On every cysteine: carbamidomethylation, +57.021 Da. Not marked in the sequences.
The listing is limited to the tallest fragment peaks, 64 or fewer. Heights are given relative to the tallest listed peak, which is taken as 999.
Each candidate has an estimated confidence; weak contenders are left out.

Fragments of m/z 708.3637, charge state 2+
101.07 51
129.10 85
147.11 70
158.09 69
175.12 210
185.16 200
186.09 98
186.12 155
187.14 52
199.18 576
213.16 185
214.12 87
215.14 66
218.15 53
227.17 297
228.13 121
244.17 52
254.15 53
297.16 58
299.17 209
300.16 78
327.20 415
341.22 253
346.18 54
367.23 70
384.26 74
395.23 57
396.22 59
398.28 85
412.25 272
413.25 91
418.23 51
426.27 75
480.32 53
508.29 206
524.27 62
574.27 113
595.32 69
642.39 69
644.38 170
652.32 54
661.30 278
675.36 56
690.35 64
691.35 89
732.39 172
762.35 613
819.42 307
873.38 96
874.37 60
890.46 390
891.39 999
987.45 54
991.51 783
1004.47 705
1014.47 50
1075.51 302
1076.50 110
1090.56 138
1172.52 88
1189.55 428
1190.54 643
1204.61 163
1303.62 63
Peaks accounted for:
mz,ion
158.09,y1-NH3
175.12,y1
186.09,NA internal
199.18,a2
227.17,b2
228.13,LN internal
299.17,LNA internal
341.22,b3
346.18,y3
384.26,a4
395.23,b4-NH3
412.25,b4
574.27,y5
661.30,y6
762.35,y7
873.38,y8-H2O
891.39,y8
987.45,y9-NH3
1004.47,y9
1075.51,y10
1172.52,y11-NH3
1189.55,y11
Candidate: ILNALETSNNGNR [confident]
Error: -2.5 ppm; Intensity explained: 50%; Backbone bonds with an ion: 9 of 12; Neutral mass: 1414.713 Da
Further peaks fit a co-eluting peptide: VLNVTASGGTVAEAK (2+, m/z 708.89): y1 147.11, b2 213.16, y2 218.15, b3 327.20, y4 418.23, b4 426.27, y7 675.36, y8 732.39, y9 819.42, y10 890.46, y11 991.51, y13 1204.61

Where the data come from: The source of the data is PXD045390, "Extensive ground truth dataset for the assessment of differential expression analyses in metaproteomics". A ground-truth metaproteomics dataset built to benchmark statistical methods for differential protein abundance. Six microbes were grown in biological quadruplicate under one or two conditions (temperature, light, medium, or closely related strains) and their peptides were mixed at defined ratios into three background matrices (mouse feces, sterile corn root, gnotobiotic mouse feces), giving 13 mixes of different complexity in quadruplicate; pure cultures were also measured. Digested with trypsin. Instrument: Orbitrap Exploris 480, HCD.